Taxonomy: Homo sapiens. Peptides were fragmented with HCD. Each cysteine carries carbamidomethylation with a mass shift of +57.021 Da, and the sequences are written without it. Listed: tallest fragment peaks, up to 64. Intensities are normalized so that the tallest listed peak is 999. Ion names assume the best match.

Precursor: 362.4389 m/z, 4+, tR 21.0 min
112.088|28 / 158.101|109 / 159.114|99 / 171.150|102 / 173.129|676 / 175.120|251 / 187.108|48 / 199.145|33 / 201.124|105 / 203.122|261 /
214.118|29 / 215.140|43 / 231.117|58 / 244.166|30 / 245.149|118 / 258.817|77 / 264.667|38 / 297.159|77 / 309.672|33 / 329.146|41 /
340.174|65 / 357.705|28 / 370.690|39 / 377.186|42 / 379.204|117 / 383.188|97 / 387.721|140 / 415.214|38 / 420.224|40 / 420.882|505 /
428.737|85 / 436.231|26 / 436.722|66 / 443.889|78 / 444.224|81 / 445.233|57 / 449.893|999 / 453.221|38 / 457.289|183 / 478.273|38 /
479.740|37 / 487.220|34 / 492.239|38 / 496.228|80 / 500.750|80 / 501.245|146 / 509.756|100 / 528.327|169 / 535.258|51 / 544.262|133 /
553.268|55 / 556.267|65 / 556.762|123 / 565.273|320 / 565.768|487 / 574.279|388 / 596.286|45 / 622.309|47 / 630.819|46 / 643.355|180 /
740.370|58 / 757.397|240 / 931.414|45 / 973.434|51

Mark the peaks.
y11+++ = 449.893 | internal SL-CO = 173.129 | y10+++ = 420.882 | y9-NH3++ = 565.768 | y9++ = 574.279 | y9-H2O++ = 565.273 | y1 = 175.120 | y8-NH3++ = 501.245 | y6++ = 387.721 | y4++ = 245.149 | y6-NH3++ = 379.204 | internal SL = 201.124 | y8++ = 509.756 | a2 = 159.114 | y9+++ = 383.188 | internal RESA = 444.224 | y8-H2O++ = 500.750 | y6+++ = 258.817 | y7+++ = 297.159 | y7-NH3++ = 436.722 | y8+++ = 340.174 | y7++ = 445.233 | b2 = 187.108 | y10-NH3++ = 622.309 | y10++ = 630.819 | y5++ = 309.672 | imm(R-NH3) = 112.088 | y7-H2O++ = 436.231

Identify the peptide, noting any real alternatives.
VSLEEDRESARR [0.99]

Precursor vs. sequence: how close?
The m/z calculates to 362.4378, so the error is +2.9 ppm.

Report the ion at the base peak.
m/z 449.893 is assigned as y11+++, that is, the last 11 residues (SLEEDRESARR), charge 3+.

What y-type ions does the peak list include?
y1, y4, y5, y6, y7, y8, y9, y10 and y11.

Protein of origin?
Voltage-dependent L-type calcium channel subunit beta-3 (CACNB3, P54284), residues 31 to 42.